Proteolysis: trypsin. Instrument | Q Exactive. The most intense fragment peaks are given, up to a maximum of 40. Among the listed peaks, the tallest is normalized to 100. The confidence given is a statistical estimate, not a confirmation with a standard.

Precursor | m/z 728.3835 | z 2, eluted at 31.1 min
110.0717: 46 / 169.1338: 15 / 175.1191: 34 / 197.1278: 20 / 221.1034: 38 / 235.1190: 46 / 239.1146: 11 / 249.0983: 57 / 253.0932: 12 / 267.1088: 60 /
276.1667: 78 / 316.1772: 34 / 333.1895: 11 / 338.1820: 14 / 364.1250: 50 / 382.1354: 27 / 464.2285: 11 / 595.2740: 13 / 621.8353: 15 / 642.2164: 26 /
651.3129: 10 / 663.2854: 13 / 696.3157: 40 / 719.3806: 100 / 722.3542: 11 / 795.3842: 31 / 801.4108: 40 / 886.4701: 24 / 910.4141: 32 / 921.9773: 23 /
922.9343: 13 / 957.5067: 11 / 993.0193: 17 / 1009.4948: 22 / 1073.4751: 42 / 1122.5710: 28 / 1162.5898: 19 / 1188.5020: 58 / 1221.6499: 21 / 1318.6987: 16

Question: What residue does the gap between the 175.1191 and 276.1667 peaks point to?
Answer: Observed difference: 101.0476. Matching residue: threonine (T). Residue mass: 101.0477.

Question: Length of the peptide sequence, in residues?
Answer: Its length is 13 residues.

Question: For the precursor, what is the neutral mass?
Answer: It comes to 1454.752 Da, via (m/z − 1.00728) × 2.

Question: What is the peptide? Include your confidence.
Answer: HPVLTSVAPYDTR
Match confidence: 0.99

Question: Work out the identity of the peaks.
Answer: H immonium (110.0717); y1+ (175.1191); b2+ (235.1190); y2+ (276.1667); b3-H2O+ (316.1772); y5+ (651.3129); p-H2O++ (719.3806); y6+ (722.3542); y9+ (1009.4948); y10+ (1122.5710); b11-H2O+ (1162.5898); y11+ (1221.6499); y12+ (1318.6987)
Likely also present: EHDYDVTMMSAR, charge 2, m/z 727.81; its peaks: b2+ (267.1088); y3+ (333.1895); b3+ (382.1354); y4+ (464.2285); y6+ (696.3157); y7+ (795.3842); y8+ (910.4141); y9+ (1073.4751); y10+ (1188.5020)